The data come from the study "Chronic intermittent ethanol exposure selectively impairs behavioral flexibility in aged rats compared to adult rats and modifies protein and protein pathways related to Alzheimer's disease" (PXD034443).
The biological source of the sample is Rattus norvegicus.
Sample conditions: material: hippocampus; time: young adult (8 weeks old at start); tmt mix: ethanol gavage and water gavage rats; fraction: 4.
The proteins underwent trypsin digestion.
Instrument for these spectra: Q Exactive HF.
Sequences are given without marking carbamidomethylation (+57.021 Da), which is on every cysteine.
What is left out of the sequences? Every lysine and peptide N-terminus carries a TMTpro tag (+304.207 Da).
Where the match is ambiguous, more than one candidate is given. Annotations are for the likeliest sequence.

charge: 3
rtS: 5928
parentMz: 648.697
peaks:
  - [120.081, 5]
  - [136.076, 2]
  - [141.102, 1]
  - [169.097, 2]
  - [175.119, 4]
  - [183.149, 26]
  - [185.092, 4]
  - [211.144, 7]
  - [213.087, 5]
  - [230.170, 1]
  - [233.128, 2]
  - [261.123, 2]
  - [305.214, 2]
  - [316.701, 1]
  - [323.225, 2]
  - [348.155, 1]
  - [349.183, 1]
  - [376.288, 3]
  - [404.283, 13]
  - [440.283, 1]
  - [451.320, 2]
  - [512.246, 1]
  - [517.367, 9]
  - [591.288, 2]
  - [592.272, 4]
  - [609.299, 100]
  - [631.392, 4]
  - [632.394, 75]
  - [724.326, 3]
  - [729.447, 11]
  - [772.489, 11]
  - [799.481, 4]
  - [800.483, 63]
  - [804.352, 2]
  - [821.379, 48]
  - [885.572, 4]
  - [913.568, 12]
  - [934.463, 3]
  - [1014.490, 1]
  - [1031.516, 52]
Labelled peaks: 175.12 y1 +R, 349.18 y3 +SS, 512.25 y4 +Y, 609.30 y5 +P, 724.33 y6 +D, 821.38 y7 +P, 934.46 y8 +I, 1031.52 y9 +P, 404.28 b1 +V, 517.37 b2 +L, 632.39 b3 +D, 729.45 b4 +P, 800.48 b5 +A, 913.57 b6 +I, 591.29 y5-H2O, 592.27 y5-NH3, 804.35 y7-NH3, 1014.49 y9-NH3, 376.29 a1, 772.49 a5, 885.57 a6, 141.10 internal-PA-CO, 169.10 internal-PA, 183.15 internal-IP-CO, 185.09 internal-DP-CO, 211.14 internal-IP, 213.09 internal-DP, 233.13 internal-PY-CO, 261.12 internal-PY, 348.16 internal-PYS, 136.08 imm Y, 305.21 whole tag
Call: VLDPAIPIPDPYSSR
Confidence: 99%
Molecular formula: C83[13C]7H143N19[15N]2O26; Intensity explained: 96%; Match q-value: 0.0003; Protein match: Laminin subunit beta-2 (Lamb2, P15800); Location: 224-238; Precursor neutral mass: 1943.069 Da